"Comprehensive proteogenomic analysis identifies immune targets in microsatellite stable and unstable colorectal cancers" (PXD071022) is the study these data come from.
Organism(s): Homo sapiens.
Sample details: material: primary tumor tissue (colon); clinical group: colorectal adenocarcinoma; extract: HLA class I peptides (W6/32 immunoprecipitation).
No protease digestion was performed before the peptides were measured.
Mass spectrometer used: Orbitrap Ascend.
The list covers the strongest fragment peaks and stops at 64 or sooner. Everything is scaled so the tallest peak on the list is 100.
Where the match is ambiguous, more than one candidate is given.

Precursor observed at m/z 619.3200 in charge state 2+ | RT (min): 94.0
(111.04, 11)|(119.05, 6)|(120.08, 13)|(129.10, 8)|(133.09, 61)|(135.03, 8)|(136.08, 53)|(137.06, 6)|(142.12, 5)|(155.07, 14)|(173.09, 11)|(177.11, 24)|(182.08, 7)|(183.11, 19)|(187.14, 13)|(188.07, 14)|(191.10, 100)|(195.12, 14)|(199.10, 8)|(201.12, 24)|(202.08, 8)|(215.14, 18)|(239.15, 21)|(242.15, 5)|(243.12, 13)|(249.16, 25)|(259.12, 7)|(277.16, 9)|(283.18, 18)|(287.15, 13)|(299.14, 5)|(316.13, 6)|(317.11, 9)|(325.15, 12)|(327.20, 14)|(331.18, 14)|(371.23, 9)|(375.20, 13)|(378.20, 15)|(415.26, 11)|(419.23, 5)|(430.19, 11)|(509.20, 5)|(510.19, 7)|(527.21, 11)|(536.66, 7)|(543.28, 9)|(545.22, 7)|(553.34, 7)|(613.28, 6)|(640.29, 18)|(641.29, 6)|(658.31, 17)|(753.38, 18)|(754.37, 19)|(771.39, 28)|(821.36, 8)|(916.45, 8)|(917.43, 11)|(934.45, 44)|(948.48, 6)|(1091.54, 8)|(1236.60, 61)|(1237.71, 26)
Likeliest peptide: EVNSDLIYITA
Certainty: 0.99
Mods: none
Calculated monoisotopic mass: 1236.6238 Da
Explained intensity: 41%
Cleavages seen: 6 of 10
Species: Homo sapiens
Residues whose order the peaks leave open: E1-S4, T10-A11
Labelled peaks: 191.10 y2; 136.08 imm(Y); 934.45 b8; 771.39 b7; 201.12 a2; 754.37 b7-NH3; 640.29 b6-H2O; 753.38 b7-H2O; 658.31 b6; 378.20 internal-YIT; 325.15 b3-H2O; 527.21 b5-H2O; 917.43 b8-NH3; 173.09 y2-H2O; 430.19 b4; 317.11 internal-NSD; 916.45 b8-H2O; 545.22 b5